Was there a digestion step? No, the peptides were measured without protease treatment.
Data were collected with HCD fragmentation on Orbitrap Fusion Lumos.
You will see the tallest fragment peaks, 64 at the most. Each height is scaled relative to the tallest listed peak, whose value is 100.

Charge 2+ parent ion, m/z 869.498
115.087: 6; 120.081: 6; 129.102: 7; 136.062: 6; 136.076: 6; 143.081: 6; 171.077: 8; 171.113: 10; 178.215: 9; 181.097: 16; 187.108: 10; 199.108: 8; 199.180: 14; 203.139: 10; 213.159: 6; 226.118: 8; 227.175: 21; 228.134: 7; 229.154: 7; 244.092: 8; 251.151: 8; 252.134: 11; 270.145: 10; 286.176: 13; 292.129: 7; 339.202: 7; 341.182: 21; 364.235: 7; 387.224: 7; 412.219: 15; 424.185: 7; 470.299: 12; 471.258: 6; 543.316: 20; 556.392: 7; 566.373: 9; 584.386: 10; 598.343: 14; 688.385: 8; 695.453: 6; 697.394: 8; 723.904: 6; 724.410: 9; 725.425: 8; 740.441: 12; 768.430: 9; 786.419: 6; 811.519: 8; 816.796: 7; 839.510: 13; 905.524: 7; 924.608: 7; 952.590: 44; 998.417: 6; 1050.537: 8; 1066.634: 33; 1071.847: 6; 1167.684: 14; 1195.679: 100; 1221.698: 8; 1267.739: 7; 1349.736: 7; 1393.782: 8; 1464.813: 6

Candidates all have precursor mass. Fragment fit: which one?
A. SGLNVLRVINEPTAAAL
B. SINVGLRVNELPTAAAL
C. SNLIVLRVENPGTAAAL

A
Matches (b and y ions) = 14 for A, 12 for B and 5 for C.

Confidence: 0.99
Explained peaks: 203.139 y2 | 543.316 y6 | 1267.739 y12 | 471.258 b5 | 740.441 b7 | 839.510 b8 | 952.590 b9 | 1066.634 b10 | 1195.679 b11 | 598.343 b11(2+) | 1393.782 b13 | 697.394 b13(2+) | 1464.813 b14 | 768.430 b15(2+) | 688.385 b13-H2O(2+) | 723.904 b14-H2O(2+) | 811.519 a8 | 1167.684 a11 | 115.087 int AA-CO | 143.081 int AA | 171.113 int GL | 181.097 int PT-H2O | 199.108 int PT | 213.159 int VL | 228.134 int LN | 244.092 int NE | 252.134 int PTA-H2O | 270.145 int PTA | 341.182 int PTAA | 412.219 int PTAAA | 724.410 b14-H2O(2+) iso1